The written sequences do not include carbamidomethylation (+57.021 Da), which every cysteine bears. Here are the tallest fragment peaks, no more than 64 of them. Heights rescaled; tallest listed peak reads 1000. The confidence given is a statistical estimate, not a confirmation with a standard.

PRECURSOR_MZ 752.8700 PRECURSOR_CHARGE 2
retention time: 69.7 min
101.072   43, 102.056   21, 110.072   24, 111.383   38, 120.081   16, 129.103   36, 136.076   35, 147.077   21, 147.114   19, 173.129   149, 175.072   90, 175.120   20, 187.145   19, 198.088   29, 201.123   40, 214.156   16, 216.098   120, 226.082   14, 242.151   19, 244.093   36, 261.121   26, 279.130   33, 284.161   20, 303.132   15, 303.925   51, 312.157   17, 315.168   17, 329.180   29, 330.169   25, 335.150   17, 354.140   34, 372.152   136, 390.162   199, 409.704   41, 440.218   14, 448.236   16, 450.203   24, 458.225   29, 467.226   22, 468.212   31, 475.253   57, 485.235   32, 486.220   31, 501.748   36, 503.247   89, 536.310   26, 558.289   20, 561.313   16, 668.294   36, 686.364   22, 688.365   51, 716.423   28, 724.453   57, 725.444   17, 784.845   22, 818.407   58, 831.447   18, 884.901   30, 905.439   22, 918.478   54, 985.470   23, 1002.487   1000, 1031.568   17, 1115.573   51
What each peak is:
y1+ +R: 175.120
y2+ +C: 335.150
y3+ +I: 448.236
y4+ +L: 561.313
y6+ +PC: 818.407
y6++: 409.704
y7+ +S: 905.439
y8+ +P: 1002.487
y8++: 501.748
y9+ +I: 1115.573
y9++: 558.289
b2+ +SS: 175.072
b4+ +SQ: 390.162
b5+ +I: 503.247
y8-NH3+: 985.470
b3-H2O+: 244.093
b4-H2O+: 372.152
b5-H2O+: 485.235
b5-NH3+: 486.220
a2+: 147.077
a5+: 475.253
int. SQ-H2O: 198.088
int. QI-CO: 214.156
int. SQ: 216.098
int. QI: 242.151
int. SSQ: 303.132
int. SQI: 329.180
imm Q: 101.072
Best match: SSSQIPSPCLICR (confident)
PTMs: only the fixed ones; Elemental formula: C61H105N19O21S2; Calculated mass: 1503.7174 Da; Bonds covered: 9 of 12; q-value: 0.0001; Measured neutral mass: 1503.725 Da

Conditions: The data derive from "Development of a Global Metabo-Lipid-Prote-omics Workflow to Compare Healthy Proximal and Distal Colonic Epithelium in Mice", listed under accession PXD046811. The sample material stems from Mus musculus. The sample: genotype: wild type; health: healthy. The peptides result from digestion with trypsin. Acquired on Q Exactive HF-X with HCD.